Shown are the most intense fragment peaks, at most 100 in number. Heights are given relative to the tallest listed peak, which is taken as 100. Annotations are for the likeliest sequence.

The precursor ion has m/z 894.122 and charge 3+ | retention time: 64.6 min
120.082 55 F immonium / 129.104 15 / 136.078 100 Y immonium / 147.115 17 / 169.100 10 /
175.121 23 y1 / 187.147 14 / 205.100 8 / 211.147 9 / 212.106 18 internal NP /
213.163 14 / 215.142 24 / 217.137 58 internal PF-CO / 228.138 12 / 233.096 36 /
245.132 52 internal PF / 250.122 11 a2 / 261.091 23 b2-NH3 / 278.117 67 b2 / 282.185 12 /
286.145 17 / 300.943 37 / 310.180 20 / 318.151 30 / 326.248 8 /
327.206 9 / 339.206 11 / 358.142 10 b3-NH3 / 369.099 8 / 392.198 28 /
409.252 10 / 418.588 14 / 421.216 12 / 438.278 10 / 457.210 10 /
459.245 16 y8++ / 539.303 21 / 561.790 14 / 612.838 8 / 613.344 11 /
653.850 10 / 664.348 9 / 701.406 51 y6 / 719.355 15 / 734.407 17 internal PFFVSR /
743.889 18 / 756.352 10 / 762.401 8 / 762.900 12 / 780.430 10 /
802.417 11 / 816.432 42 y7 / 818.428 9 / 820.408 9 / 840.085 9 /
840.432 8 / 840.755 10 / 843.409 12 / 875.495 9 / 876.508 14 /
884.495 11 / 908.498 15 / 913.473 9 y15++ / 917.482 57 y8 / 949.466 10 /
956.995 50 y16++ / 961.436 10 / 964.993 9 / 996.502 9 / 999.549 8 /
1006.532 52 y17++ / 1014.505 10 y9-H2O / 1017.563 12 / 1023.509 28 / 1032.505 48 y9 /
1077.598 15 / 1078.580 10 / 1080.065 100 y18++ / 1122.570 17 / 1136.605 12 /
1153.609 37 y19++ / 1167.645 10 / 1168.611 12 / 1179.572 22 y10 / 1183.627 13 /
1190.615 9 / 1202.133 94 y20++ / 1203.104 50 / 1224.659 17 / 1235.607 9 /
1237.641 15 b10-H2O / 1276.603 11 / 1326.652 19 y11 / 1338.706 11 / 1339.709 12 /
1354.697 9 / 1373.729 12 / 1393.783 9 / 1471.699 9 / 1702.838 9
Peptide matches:
1. YNPFFVSRPFVFFDTN(+0.98)GNEIIR [firm, 99%]
Monoisotopic mass: 2679.3122 Da; Backbone bonds with an ion: 13 of 21; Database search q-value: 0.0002; Protein match: Acyl-ACP thioesterase (C122C_1508, A0A9Q3XSI2); Position in protein: 83-104; Species: Leuconostoc gasicomitatum; Precursor neutral mass: 2679.344 Da; Order not shown by the fragments: Y1-N2, R8-V11, G17-I21

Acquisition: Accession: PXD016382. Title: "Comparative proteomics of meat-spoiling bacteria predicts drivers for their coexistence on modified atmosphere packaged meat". The sample: material: bacterial cells; medium: meat simulation medium; time: exponential growth phase. Proteins were subjected to digestion with trypsin. Spectra from Q Exactive HF-X, fragmentation method HCD.